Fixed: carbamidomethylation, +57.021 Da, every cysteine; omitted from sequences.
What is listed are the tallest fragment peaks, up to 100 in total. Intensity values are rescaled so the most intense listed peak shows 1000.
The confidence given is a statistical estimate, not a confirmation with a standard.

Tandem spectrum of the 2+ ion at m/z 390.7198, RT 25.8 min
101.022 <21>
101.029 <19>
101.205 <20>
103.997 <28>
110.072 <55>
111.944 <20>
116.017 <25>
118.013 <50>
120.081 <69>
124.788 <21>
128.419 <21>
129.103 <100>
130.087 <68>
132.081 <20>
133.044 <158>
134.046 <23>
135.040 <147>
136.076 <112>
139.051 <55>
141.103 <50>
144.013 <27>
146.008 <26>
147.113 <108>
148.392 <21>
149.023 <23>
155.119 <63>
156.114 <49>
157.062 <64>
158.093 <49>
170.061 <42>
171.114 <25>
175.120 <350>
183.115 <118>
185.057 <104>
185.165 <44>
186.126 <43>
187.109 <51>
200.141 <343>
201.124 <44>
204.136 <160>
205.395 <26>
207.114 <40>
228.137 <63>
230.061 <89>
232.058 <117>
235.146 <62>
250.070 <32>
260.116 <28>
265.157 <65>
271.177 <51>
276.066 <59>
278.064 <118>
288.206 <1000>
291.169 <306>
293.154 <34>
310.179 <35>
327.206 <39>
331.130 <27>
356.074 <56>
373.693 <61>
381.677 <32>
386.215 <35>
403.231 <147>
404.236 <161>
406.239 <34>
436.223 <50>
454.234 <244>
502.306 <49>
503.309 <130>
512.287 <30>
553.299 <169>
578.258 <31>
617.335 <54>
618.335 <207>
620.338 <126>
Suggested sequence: NLVYSGK
Est. probability: 98%
Modified residues: none; Formula: C35H57N9O11; Error: +9.3 ppm; Intensity explained: 28%; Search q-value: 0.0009; Residues whose order the peaks leave open: N1-L2
Assignments: y(1)-H2O (129.103); y(1)-NH3 (130.087); immonium Y (136.076); y(1) (147.113); y(2)-H2O (186.126); y(2)-NH3 (187.109); a(2) (200.141); y(2) (204.136); b(2) (228.137); y(3) (291.169); b(3)-NH3 (310.179); b(3) (327.206); y(4)-H2O (436.223); y(4) (454.234); y(5) (553.299)

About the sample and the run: Digestion protease: trypsin. The instrument in this experiment was Orbitrap Fusion Lumos; ions were fragmented by HCD.